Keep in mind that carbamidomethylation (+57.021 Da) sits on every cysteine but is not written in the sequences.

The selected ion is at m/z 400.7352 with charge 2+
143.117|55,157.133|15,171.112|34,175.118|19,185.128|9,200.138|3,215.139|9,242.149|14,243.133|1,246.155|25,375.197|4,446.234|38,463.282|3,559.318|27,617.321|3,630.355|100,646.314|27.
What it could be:
- AVALAEAR [90%]
Calculated mass: 799.4552 Da; Mass error: +0.8 ppm; Bond coverage: 6 of 7
Fragment matches:
143.117|55 "a(2)",157.133|15 "int AL-CO",171.112|34 "b(2)",175.118|19 "y(1)",185.128|9 "int AL",200.138|3 "?",215.139|9 "?",242.149|14 "b(3)",243.133|1 "?",246.155|25 "y(2)",375.197|4 "y(3)",446.234|38 "y(4)",463.282|3 "?",559.318|27 "y(5)",617.321|3 "?",630.355|100 "y(6)",646.314|27 "?".

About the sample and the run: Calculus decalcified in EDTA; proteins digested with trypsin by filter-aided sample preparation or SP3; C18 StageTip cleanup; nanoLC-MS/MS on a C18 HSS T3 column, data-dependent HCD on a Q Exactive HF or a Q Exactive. Experimental condition: organism: Homo sapiens; material: dental calculus (ancient). Proteolysis: trypsin. The peptides were measured on Q Exactive HF.